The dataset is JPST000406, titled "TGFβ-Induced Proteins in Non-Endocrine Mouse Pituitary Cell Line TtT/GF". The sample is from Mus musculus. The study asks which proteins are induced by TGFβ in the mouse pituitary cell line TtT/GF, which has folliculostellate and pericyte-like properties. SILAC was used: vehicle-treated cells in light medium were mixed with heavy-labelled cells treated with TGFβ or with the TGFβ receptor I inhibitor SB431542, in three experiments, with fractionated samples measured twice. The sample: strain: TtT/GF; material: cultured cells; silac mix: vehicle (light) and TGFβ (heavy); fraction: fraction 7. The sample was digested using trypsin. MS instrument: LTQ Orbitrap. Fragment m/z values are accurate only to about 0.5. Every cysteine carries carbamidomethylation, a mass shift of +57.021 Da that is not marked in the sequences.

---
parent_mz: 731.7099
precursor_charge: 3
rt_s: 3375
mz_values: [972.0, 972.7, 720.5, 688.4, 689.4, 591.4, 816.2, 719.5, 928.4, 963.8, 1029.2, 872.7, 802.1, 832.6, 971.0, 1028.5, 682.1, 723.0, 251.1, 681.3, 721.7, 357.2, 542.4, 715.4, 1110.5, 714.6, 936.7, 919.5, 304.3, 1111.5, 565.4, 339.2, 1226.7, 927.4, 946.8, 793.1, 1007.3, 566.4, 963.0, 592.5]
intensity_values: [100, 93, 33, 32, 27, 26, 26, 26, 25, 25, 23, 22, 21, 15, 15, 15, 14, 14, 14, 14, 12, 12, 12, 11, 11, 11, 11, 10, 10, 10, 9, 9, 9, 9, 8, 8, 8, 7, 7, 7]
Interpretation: HLAQIGDEMDHNIQPTLVR(+6.02)
Assignment confidence: confident, 99%
Molecular formula: C87[13C]6H151N29O30S
Calculated monoisotopic mass: 2192.1104 Da
Explained intensity: 47%
Taxon: Mus musculus
Precursor neutral mass: 2192.108 Da
Ion assignments: b2+ (251.1), b3-H2O+ (304.3), y9++ (542.4), y5+ (591.4), y5+ isotope (592.5), b12++ (681.3), y6+ (719.5), b14-H2O++ (793.1), b14++ (802.1), y14++ (816.2), y7+ (832.6), y15++ (872.7), y16++ (936.7), y17-H2O++ (963.0), y17++ (972.0), b18++ (1007.3), y18++ (1028.5), b10+ (1110.5), b10+ isotope (1111.5)